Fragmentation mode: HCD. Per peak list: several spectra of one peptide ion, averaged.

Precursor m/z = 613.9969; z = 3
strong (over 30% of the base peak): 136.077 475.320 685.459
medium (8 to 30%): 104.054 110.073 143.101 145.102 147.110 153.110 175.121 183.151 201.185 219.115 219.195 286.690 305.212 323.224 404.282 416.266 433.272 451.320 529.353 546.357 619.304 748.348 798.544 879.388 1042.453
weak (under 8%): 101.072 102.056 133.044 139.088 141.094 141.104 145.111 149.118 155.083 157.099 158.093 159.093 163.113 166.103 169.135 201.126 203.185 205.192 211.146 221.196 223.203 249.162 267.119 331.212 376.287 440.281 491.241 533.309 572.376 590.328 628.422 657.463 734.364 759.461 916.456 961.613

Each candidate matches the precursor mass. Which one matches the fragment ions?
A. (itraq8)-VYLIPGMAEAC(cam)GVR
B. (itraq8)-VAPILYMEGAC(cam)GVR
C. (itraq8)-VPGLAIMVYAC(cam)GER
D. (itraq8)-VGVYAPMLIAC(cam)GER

B: (itraq8)-VAPILYMEGAC(cam)GVR. b and y ions matched to peaks: 5 for A, 13 for B, 2 for C and 2 for D.

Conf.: 0.99
Fragment annotation: imm. E 102.056, imm. M 104.054, imm. C(cam) 133.044, imm. Y 136.077, internal-GV 157.099, y1-NH3+ 158.093, y1+ 175.121, internal-PI-CO 183.151, internal-PI 211.146, tag ion 305.212, y3+ 331.212, a1+ 376.287, b1+ 404.282, b2+ 475.320, y4+ 491.241, b3+ 572.376, y6+ 619.304, a4+ 657.463, b4+ 685.459, y7+ 748.348, b5+ 798.544, y8+ 879.388, b6+ 961.613, y9+ 1042.453